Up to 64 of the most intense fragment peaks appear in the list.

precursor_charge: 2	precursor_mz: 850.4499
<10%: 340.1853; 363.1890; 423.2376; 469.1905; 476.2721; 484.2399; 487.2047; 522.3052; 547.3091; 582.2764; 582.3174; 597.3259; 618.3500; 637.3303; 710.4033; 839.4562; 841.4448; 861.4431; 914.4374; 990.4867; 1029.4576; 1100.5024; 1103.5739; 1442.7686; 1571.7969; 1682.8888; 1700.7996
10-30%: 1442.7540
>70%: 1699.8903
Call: KEPEILEGWAALSEK
Probability correct: 99%
PTMs: none
Calculated mass: 1698.8829 Da
Share of listed intensity explained: 85%
Backbone bonds with an ion: 10 of 14
Protein: Isoleucine--tRNA ligase (ileS, Q9AAA5)
Protein positions: 31-45
Peak labels: internal PEI at 340.1853, y3 at 363.1890, y4 at 476.2721, b4 at 484.2399, y5 at 547.3091, internal PEILE at 582.3174, b5 at 597.3259, y6 at 618.3500, b6 at 710.4033, b7 at 839.4562, precursor-18(2+) at 841.4448, y8 at 861.4431, y9 at 990.4867, y10 at 1103.5739, y13 at 1442.7540, y14 at 1571.7969, precursor at 1699.8903

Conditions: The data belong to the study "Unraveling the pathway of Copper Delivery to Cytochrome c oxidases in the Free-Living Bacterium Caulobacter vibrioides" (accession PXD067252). The specimen is from Caulobacter vibrioides NA1000. Experimental condition: strain: NA1000; material: whole cells. The proteins had been digested by trypsin. Spectrometer: timsTOF Pro.